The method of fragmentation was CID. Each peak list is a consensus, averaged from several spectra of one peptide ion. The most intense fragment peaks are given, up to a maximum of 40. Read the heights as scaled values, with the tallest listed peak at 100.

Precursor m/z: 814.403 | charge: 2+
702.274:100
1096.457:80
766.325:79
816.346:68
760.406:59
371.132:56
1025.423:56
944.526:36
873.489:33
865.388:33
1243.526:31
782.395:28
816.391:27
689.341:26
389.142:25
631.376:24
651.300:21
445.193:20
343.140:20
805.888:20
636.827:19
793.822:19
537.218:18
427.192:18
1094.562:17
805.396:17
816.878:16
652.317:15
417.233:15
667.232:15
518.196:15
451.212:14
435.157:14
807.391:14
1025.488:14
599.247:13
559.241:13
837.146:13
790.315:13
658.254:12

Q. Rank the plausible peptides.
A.
1) SYSQAM[+15.9949]ALETLEIR	99%

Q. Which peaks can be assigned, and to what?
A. 417.233 = y3+, 631.376 = y5+, 760.406 = y6+, 873.489 = y7+, 944.526 = y8+, 689.341 = y12++, 537.218 = b5+, 636.827 = y11-H2O++, 667.232 = b6-NH3+, 782.395 = p-CH4SO++, 805.396 = p-H2O++, 805.888 = p-NH3++

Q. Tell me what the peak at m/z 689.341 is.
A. At m/z 689.341 the ion is y12++, which denotes the last 12 residues (SQAMALETLEIR), charge 2+.